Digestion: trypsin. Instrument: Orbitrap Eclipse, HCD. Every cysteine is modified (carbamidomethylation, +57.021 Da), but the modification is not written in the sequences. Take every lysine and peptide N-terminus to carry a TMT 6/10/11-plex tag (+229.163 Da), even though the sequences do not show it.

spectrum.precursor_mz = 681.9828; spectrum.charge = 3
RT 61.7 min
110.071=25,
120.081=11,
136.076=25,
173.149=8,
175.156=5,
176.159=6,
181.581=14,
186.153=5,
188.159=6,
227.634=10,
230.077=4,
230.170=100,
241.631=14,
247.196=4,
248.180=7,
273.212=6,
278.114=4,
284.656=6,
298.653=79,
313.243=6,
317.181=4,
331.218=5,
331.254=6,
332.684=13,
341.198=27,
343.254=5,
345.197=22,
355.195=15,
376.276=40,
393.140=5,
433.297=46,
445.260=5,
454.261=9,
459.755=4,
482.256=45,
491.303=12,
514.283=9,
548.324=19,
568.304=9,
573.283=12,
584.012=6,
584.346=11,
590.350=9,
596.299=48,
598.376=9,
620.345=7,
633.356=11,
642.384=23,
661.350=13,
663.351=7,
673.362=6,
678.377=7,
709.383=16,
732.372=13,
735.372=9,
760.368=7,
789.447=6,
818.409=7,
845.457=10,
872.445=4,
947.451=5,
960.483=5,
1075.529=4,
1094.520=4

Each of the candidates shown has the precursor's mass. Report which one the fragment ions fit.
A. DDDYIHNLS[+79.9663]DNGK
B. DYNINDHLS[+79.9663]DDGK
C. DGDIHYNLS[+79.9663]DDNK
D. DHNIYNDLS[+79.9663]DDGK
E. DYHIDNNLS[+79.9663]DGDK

Candidate D: DHNIYNDLS[+79.9663]DDGK. Matched b and y ions: 3 for A, 5 for B, 2 for C, 12 for D and 5 for E.

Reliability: secure, 99%
Peak assignments: 110.071 [immonium H], 136.076 [immonium Y], 230.077 [int ND], 230.170 [whole tag], 241.631 [b2++], 278.114 [int YN], 298.653 [b3++], 345.197 [b1], 355.195 [b4++], 376.276 [y1], 393.140 [int YND], 433.297 [y2], 454.261 [a2], 482.256 [b2], 548.324 [y3], 568.304 [a3], 596.299 [b3], 663.351 [y4], 709.383 [b4], 732.372 [y5-H3PO4], 845.457 [y6-H3PO4], 872.445 [b5], 960.483 [y7-H3PO4]